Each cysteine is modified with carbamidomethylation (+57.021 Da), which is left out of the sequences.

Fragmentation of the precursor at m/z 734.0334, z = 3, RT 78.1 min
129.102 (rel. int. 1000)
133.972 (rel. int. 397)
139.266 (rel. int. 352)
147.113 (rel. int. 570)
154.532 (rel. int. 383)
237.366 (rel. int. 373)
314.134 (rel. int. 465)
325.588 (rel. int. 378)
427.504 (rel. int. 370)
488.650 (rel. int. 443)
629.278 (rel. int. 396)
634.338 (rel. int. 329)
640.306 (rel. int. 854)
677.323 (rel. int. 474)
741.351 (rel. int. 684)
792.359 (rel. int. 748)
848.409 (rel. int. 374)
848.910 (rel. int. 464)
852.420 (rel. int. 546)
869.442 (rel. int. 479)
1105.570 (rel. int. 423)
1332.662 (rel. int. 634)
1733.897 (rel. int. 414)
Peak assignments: 129.102 -> y1-H2O, 147.113 -> y1, 314.134 -> internal-PES, 640.306 -> b5, 677.323 -> y6, 741.351 -> b6, 792.359 -> y7, 848.409 -> b15^2, 848.910 -> b15^2 M+1, 852.420 -> b7-NH3, 869.442 -> b7, 1105.570 -> y10
Ranking:
1) [+43.0058]-RLPDDTKPESILDGDVQMK (prob. 35%)
Neutral mass: 2199.078 Da

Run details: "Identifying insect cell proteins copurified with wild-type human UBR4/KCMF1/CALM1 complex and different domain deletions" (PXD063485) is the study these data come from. Species: Trichoplusia ni. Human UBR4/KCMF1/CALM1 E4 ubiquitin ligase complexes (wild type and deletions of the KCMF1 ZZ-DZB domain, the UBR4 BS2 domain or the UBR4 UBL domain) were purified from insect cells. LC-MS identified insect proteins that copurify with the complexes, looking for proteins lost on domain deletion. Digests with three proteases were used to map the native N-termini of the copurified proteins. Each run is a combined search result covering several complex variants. Sample details: strain: High Five cells; material: purified recombinant human UBR4/KCMF1/CALM1 complex with copurified insect proteins; extract: HisTrap affinity and size-exclusion purification. Cleavage enzyme: trypsin. Instrument: Orbitrap Exploris 480 (fragmentation by HCD).